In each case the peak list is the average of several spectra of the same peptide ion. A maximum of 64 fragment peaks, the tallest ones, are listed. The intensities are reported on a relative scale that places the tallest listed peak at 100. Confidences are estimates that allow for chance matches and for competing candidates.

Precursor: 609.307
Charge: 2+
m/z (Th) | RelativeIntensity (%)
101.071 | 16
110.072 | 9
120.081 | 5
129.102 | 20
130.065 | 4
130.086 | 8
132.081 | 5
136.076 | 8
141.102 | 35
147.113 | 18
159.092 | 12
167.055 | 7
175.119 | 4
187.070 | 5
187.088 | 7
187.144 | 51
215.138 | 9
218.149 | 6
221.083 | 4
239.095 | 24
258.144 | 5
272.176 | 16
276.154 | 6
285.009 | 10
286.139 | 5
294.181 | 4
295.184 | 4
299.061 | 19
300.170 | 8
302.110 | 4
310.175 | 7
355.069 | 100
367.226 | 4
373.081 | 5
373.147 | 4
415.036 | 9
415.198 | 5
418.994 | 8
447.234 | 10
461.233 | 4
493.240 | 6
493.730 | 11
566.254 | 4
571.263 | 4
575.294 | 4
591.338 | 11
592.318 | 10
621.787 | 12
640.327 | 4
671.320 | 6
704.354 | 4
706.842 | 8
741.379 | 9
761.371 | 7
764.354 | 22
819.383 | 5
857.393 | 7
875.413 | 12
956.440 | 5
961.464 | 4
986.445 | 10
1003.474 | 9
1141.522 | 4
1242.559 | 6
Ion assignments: 101.071: immonium Q, 110.072: immonium H, 129.102: y1-H2O, 130.086: y1-NH3, 136.076: immonium Y, 147.113: y1, 159.092: immonium W, 187.144: a2, 215.138: b2, 310.175: y2, 447.234: y3, 493.730: y7-NH3++, 566.254: int NWQH, 575.294: y4, 761.371: y5, 875.413: y6, 986.445: y7-NH3, 1003.474: y7
Ranking:
  TLQNWQHYK 99%
PTMs: none; Chemical formula: C56H80N16O15; Protein: 5-formyltetrahydrofolate cyclo-ligase (ygfA, P0AC28); Species: Escherichia coli; Order not shown by the fragments: T1-L2

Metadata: Sampled organism(s): Escherichia coli. The peptide ions were fragmented by HCD.